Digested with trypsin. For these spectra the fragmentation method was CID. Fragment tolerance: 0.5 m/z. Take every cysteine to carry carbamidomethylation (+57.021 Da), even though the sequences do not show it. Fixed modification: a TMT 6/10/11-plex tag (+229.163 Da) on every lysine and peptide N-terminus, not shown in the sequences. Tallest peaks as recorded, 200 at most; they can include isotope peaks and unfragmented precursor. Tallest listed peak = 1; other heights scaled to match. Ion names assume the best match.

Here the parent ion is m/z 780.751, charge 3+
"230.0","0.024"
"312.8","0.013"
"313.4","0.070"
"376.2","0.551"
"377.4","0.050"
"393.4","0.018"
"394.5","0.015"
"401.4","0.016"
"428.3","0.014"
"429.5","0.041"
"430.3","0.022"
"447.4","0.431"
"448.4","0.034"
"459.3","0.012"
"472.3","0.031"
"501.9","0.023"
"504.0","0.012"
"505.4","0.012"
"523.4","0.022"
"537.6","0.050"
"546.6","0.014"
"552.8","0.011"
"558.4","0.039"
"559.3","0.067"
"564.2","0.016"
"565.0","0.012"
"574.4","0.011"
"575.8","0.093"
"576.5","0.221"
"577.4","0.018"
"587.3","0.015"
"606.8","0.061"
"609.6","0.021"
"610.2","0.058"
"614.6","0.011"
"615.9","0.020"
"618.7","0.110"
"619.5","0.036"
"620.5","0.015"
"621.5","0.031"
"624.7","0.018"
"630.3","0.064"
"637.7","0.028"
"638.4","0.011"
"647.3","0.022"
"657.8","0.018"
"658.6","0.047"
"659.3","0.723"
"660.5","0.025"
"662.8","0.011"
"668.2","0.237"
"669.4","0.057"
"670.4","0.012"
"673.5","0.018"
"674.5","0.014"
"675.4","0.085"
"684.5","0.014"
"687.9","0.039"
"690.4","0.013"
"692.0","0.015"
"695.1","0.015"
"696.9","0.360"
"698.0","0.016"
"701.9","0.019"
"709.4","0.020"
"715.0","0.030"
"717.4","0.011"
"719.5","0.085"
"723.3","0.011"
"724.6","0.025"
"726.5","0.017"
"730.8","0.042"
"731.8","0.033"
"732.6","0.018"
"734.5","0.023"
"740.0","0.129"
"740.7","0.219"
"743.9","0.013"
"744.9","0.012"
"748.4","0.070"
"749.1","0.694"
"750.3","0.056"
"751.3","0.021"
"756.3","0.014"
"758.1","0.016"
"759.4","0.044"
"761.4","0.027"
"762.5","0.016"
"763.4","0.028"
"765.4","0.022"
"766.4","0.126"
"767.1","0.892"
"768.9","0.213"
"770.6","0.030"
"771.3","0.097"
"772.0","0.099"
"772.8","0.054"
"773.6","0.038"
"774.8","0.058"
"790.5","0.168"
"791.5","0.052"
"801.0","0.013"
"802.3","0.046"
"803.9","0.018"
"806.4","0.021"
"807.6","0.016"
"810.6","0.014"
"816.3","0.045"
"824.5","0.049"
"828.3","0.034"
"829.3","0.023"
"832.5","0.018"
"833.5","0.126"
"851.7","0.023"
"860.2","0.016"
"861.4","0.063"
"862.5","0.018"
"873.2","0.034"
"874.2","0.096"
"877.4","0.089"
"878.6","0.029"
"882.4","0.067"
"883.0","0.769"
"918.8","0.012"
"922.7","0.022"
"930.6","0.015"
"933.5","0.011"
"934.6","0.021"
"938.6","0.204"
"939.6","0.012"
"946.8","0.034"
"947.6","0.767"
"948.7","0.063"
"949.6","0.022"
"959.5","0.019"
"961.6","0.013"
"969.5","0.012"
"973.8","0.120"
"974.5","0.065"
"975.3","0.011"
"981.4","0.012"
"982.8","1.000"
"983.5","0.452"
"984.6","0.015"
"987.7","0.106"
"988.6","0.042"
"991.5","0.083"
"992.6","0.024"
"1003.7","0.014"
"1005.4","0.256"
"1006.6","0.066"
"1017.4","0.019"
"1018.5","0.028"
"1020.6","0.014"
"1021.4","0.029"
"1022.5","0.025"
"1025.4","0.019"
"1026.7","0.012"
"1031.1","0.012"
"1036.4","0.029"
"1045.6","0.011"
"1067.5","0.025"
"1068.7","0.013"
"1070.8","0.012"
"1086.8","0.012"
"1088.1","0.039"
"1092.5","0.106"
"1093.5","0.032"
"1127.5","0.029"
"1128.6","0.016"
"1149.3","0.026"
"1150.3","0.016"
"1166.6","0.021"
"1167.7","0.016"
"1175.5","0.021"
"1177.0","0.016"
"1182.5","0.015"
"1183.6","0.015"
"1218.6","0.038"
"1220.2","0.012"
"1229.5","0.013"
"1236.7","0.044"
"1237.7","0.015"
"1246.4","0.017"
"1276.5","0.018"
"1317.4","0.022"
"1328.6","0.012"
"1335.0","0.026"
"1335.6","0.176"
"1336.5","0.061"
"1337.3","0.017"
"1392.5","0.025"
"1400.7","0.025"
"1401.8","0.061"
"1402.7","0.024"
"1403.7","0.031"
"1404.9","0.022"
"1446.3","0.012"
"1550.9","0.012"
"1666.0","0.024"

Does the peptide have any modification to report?
None to report.

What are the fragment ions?
376.2 y(1) +K | 447.4 y(2) +A | 576.5 y(3) +E | 675.4 y(4) +V | 790.5 y(5) +D | 861.4 y(6) +A | 1005.4 y(8) +GS | 719.5 b(5) | 806.4 b(6) +S | 877.4 b(7) +A | 934.6 b(8) +G | 1021.4 b(9) +S | 1092.5 b(10) +A | 575.8 b(11)(2+) +G | 1236.7 b(12) +S | 1335.6 b(13) +V | 668.2 b(13)(2+) | 696.9 b(14)(2+) +G | 740.7 b(15)(2+) +S | 1666.0 b(17) +AD | 833.5 b(17)(2+) | 883.0 b(18)(2+) +V | 947.6 b(19)(2+) +E | 659.3 b(13)-18(2+) | 767.1 b(16)-18(2+) | 874.2 b(18)-18(2+) | 938.6 b(19)-18(2+) | 618.7 b(12)(2+) or b(4) | 982.8 y(20)(2+) or b(20)(2+) | 448.4 y(2) 13C | 577.4 y(3) 13C | 791.5 y(5) 13C | 862.5 y(6) 13C | 878.6 b(7) 13C | 1006.6 y(8) 13C | 1093.5 b(10) 13C | 1237.7 b(12) 13C | 1336.5 b(13) 13C

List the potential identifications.
FGALTSAGSAGSVGSADVEAK
Confidence: 99%